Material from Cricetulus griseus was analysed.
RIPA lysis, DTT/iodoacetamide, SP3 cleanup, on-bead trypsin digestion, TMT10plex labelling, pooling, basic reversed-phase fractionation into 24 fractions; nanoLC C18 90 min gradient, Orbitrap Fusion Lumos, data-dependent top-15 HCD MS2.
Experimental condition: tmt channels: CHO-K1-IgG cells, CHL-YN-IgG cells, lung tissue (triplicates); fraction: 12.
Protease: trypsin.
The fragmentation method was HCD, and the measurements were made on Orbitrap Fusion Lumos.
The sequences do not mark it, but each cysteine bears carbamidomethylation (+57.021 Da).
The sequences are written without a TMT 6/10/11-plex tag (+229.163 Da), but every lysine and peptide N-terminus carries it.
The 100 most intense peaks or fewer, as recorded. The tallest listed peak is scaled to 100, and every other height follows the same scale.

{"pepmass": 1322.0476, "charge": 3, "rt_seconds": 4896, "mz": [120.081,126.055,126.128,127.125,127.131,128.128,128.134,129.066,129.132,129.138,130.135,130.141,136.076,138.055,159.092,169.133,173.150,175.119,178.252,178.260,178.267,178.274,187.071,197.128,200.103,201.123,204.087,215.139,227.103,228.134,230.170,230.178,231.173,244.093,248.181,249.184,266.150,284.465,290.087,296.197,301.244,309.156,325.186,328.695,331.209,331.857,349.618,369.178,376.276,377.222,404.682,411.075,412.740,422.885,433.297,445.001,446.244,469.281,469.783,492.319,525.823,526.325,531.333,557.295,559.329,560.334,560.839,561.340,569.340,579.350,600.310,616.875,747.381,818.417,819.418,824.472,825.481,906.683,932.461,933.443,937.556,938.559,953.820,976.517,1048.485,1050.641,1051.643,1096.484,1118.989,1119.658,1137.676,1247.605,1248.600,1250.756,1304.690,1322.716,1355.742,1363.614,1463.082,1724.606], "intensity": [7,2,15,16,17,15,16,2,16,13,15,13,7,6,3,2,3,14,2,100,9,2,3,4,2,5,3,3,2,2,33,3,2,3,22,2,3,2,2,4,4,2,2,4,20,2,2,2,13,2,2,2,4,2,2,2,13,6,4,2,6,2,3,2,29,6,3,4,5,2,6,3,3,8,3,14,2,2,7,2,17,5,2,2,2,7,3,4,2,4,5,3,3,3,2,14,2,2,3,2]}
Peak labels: [(175.119, "y1"), (331.209, "y3"), (600.310, "y6"), (747.381, "y7"), (818.417, "y8"), (932.461, "y9"), (1247.605, "y12"), (446.244, "b2"), (559.329, "b3"), (824.472, "b6"), (937.556, "b7"), (1050.641, "b8"), (1137.676, "b9"), (1250.756, "b10"), (1119.658, "b9-H2O"), (531.333, "a3"), (200.103, "int(AGA)"), (244.093, "int(GEG)"), (266.150, "int(PPA)"), (369.178, "int(PDGV)"), (492.319, "int(PPALI)"), (579.350, "int(PPALIS)"), (120.081, "imm. F"), (230.170, "tag ion"), (126.128, "reporter ion"), (127.125, "reporter ion"), (127.131, "reporter ion"), (128.128, "reporter ion"), (128.134, "reporter ion"), (129.132, "reporter ion"), (129.138, "reporter ion"), (130.135, "reporter ion"), (130.141, "reporter ion"), (231.173, "tag ion 13C"), (560.334, "b3 13C"), (561.340, "b3 13C2"), (819.418, "y8 13C"), (825.481, "b6 13C"), (938.559, "b7 13C"), (1051.643, "b8 13C"), (1248.600, "y12 13C")]
Candidate: SEIPPALISLGEGLITAGAQLVELDLSDNAFGPDGVR - good, 90%
Formula: C173[13C]4H288N43[15N]O58 | Calculated monoisotopic mass: 3963.1044 Da | Share of listed intensity explained: 55% | Cleavages seen: 14 of 36 | Measured neutral mass: 3963.121 Da | Stretches of unproven order: S1-E2, P4-A6, G11-D25, L26-D28, G32-D34, G35-V36